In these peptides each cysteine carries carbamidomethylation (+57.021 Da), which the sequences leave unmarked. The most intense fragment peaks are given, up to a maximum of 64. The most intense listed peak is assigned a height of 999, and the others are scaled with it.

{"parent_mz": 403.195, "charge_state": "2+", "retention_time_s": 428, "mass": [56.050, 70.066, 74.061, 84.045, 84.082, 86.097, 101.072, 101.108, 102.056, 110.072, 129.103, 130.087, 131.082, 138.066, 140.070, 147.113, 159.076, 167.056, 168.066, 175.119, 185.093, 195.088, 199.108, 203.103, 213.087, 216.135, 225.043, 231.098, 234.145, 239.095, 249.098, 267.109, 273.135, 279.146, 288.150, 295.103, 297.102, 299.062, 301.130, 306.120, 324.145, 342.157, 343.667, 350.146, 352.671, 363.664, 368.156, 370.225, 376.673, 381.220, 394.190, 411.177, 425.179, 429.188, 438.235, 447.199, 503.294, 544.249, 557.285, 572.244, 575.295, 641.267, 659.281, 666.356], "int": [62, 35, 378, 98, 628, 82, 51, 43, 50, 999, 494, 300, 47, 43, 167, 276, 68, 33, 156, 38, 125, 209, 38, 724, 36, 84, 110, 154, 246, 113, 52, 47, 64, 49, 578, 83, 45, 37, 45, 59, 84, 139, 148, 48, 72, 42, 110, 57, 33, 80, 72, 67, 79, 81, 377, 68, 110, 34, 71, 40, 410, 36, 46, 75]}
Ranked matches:
  TEHGFSK (99%)
Mods: none
Elemental formula: C35H52N10O12
Calculated monoisotopic mass: 804.3766 Da
Matched intensity: 77%
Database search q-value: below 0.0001
Precursor neutral mass: 804.375 Da
Stretches of unproven order: none
Annotated peaks:
147.113 y1+
234.145 y2+
438.235 y4+
575.295 y5+
288.150 y5++
352.671 y6++
231.098 b2+
368.156 b3+
425.179 b4+
572.244 b5+
659.281 b6+
129.103 y1-H2O+
130.087 y1-NH3+
216.135 y2-H2O+
557.285 y5-H2O+
279.146 y5-H2O++
343.667 y6-H2O++
213.087 b2-H2O+
350.146 b3-H2O+
641.267 b6-H2O+
74.061 a1+
203.103 a2+
544.249 a5+
394.190 precursor-H2O++
195.088 int(HG)
249.098 int(EH-H2O)
267.109 int(EH)
342.157 int(HGF)
429.188 int(HGFS)
84.045 immonium E-H2O
84.082 immonium K-NH3
101.108 immonium K
102.056 immonium E
110.072 immonium H

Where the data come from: Apparently 1 µg total protein injected on a Q Exactive with a 12 cm column at room temperature; acetic acid may have been used in extraction. The proteins were cleaved with trypsin. The peptide ions were fragmented by HCD.